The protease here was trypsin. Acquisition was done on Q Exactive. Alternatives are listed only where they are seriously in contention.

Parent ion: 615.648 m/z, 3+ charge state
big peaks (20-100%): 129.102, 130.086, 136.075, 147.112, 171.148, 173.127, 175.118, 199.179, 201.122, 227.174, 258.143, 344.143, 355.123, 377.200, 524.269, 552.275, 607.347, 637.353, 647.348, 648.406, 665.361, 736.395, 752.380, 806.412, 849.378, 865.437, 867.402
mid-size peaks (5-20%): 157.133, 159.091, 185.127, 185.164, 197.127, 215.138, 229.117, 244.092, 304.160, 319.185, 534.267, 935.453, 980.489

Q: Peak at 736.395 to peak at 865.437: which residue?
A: The gap is 129.042, which matches glutamate (E), residue mass 129.043.

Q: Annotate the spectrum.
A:
147.11 → y1 +K
377.20 → y3 +TE
524.27 → y4 +F
637.35 → y5 +L
752.38 → y6 +D
867.40 → y7 +D
980.49 → y8 +I
552.28 → b5
665.36 → b6 +I
736.40 → b7 +A
865.44 → b8 +E
129.10 → y1-H2O
130.09 → y1-NH3
258.14 → y2-H2O
534.27 → b5-H2O
647.35 → b6-H2O
171.15 → a2
157.13 → internal-IA-CO
173.13 → internal-SI-CO
185.13 → internal-IA
201.12 → internal-SI
229.12 → internal-VE
344.14 → internal-IDD

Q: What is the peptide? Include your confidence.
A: VVEHSIAEIDDLFTEK - almost certain, 99%

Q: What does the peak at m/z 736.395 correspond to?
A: m/z 736.395 is identified as b7, representing the first 7 residues (VVEHSIA), charge 1+.